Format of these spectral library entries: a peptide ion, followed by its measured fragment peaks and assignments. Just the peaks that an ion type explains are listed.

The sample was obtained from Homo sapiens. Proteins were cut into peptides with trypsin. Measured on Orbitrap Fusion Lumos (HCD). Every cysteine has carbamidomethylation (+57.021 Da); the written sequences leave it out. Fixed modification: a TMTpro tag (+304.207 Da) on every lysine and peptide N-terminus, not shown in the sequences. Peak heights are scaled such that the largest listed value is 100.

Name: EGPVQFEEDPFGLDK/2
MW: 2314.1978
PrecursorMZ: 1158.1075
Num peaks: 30
305.214 15 cleaved tag
406.262 8 a1
434.257 48 b1
451.320 55 y1
491.279 19 b2
566.347 26 y2
659.405 16 a4
679.431 9 y3
687.400 29 b4
736.453 28 y4
787.464 7 a5
815.459 27 b5
883.521 8 y5
934.534 4 a6
962.529 12 b6
980.574 100 y6
1091.570 12 b7
1095.600 9 y7
1096.603 9 y7 13C
1149.604 8 parent-NH3^2+
1220.613 9 b8
1224.645 6 y8
1225.646 7 y8 13C
1317.628 4 b9-H2O
1318.625 5 b9-NH3
1335.641 48 b9
1336.644 62 b9 13C
1353.685 4 y9
1354.690 7 y9 13C
1500.758 5 y10
Reliability: firm, 99%